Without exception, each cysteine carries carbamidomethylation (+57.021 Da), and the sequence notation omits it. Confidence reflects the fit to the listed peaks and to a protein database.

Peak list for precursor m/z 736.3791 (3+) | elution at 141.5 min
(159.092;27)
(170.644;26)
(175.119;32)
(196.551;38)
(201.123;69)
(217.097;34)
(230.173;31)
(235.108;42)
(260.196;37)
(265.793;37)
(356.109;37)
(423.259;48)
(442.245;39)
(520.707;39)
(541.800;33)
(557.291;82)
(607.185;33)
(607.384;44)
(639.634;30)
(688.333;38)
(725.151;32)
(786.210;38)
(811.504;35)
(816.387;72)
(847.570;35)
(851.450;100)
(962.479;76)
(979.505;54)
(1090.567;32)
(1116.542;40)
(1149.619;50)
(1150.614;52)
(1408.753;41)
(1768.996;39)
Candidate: KADLEMQIEGLQDELAYLK [near certain, 99%]
Modified residues: none | Mass error: -1.7 ppm | Intensity explained: 47% | Observed mass: 2206.115 Da | Termini: one end was not made by the enzyme
Identified fragments: 235.108: internal AY, 260.196: y2, 423.259: y3, 557.291: b5, 607.384: y5, 688.333: b6, 816.387: b7, 851.450: y7, 962.479: y8-17, 979.505: y8, 1149.619: y10, 1150.614: y10 iso1

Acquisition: Species sampled: Sparus aurata. Sample details: material: liver; trial: overcrowding; time: 54 days. The protease used was trypsin. Acquisition was done on Q Exactive.